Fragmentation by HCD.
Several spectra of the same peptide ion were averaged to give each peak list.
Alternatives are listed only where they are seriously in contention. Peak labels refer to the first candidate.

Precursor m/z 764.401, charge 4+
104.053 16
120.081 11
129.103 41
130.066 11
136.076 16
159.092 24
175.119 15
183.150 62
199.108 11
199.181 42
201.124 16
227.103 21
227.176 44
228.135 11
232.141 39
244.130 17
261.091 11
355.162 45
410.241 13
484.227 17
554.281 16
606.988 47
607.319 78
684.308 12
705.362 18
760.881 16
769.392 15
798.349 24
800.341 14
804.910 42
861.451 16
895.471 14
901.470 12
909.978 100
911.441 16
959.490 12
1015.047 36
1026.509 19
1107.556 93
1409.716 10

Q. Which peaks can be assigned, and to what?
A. M immonium at 104.05; W immonium at 159.09; y1 at 175.12; int(PE-CO) at 199.11; a2 at 199.18; int(PE) at 227.10; b2 at 227.18; int(IN) at 228.14; y2 at 232.14; int(PEQ) at 355.16; int(PLAQ) at 410.24; y4 at 484.23; y10++ at 554.28; y17+++ at 606.99; y17+++ M+1 at 607.32; y6 at 684.31; y13++ at 705.36; y14-NH3++ at 760.88; y14++ at 769.39; y7 at 798.35; y15++ at 804.91; y16++ at 861.45; b8 at 895.47; y17-NH3++ at 901.47; y17++ at 909.98; y8 at 911.44; y19++ at 1015.05; b9 at 1026.51; y10 at 1107.56; y13 at 1409.72

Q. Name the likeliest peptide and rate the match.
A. LLAPEQWGMPLPLAQSSKPVINAEHDGR, 0.99